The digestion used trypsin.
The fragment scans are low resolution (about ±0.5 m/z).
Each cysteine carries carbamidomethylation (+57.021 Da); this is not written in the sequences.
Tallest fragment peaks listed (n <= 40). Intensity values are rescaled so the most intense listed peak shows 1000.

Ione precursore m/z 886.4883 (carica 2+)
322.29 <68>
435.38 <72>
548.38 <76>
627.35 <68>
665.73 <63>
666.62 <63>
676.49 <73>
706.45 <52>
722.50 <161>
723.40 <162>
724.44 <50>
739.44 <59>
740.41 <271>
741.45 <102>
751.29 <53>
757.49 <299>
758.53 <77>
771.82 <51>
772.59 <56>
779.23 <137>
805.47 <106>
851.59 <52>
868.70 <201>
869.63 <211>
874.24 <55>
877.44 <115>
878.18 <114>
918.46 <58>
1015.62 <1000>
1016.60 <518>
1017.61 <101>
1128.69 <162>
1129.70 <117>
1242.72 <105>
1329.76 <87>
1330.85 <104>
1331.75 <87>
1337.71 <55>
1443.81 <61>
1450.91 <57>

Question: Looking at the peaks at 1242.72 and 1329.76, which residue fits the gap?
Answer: Here the gap is 87.04, a match for serine (S) with its residue mass of 87.03.

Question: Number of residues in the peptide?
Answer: Length: 15 residues.

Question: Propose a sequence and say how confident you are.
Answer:
#1 TNINSNLPIEQIIFR | confident

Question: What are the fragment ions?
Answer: 322.29 [y2], 435.38 [y3], 548.38 [y4], 627.35 [b6-NH3], 676.49 [y5], 722.50 [y12++], 739.44 [b7-H2O], 740.41 [b7-NH3], 741.45 [b7-NH3 13C], 757.49 [b7], 758.53 [b7 13C], 779.23 [y13++], 805.47 [y6], 877.44 [p-H2O++], 918.46 [y7], 1015.62 [y8], 1016.60 [y8 13C], 1128.69 [y9], 1129.70 [y9 13C], 1242.72 [y10], 1329.76 [y11], 1337.71 [b12], 1443.81 [y12], 1450.91 [b13]